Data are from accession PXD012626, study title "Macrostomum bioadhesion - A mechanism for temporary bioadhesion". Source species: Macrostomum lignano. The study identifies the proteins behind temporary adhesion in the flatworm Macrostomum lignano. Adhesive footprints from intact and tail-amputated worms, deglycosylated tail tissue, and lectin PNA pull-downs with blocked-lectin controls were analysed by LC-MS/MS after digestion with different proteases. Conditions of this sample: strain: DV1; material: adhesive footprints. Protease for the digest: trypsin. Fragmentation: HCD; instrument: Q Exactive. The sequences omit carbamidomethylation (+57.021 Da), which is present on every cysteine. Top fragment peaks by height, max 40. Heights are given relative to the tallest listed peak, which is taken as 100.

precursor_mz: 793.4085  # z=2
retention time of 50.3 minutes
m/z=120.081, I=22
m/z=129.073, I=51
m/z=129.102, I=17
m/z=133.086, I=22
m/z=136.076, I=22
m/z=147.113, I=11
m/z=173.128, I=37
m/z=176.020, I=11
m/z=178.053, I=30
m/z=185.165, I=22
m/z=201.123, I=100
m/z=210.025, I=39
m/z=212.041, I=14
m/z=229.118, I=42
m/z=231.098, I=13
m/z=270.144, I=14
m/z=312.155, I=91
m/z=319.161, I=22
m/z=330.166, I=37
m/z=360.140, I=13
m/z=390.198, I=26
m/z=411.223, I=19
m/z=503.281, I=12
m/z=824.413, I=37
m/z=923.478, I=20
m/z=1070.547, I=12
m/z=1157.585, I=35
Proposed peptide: DITVSFVSSFLAGDK
Est. probability: 99%
Mods: none
Monoisotopic mass: 1584.8035 Da
Error: -0.7 ppm
Share of listed intensity explained: 64%
Bond coverage: 10 of 14
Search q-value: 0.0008
Neutral mass: 1584.802 Da
Order not shown by the fragments: D1-I2, S8-F10, G13-D14
Peaks accounted for: y1 (147.113), y3 (319.161), y4 (390.198), y5 (503.281), y8 (824.413), y9 (923.478), y10 (1070.547), y11 (1157.585), b2 (229.118), b3 (330.166), y1-H2O (129.102), b3-H2O (312.155), b4-H2O (411.223), a2 (201.123), immonium F (120.081)